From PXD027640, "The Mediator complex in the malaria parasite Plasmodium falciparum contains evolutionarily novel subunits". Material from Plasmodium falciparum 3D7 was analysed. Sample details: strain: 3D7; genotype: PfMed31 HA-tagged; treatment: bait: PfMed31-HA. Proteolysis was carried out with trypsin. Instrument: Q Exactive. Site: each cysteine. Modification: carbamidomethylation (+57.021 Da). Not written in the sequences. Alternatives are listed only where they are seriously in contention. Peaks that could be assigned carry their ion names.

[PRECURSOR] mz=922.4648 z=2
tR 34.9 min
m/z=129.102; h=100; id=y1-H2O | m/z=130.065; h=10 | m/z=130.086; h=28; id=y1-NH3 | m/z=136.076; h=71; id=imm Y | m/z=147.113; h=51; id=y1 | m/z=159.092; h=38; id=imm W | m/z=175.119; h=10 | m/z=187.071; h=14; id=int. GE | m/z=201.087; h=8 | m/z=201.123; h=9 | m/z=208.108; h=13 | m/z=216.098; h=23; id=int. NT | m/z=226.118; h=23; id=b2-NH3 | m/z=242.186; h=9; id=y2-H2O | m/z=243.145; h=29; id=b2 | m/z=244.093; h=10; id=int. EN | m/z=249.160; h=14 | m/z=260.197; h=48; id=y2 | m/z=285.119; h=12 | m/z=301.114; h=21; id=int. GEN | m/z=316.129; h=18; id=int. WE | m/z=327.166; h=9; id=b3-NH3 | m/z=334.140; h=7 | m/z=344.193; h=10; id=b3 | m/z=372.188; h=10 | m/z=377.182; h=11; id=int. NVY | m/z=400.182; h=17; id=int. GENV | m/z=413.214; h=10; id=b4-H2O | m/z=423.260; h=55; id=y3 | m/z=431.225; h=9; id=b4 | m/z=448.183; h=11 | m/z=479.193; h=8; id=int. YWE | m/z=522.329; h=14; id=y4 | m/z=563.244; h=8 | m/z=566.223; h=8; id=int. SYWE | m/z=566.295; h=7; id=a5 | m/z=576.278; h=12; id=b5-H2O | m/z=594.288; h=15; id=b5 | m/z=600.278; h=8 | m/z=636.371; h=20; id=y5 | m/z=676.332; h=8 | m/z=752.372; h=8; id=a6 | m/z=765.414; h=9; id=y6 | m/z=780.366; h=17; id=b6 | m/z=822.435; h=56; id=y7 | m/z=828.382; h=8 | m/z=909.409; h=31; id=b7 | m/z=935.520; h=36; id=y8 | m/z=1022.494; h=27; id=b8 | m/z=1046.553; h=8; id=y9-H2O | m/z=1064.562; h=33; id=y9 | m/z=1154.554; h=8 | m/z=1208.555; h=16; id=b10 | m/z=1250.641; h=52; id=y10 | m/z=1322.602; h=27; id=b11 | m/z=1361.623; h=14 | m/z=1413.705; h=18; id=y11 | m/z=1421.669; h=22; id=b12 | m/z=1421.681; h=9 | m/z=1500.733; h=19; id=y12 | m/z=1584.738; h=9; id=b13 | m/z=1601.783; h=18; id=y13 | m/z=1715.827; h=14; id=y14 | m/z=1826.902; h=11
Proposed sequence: KNTSYWEIGENVYLK, probability 99%
Mods: none
Calculated mass: 1842.9152 Da
Mass error: -0.1 ppm
Explained intensity: 86%
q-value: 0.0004
Taxon: Plasmodium falciparum
Precursor neutral mass: 1842.915 Da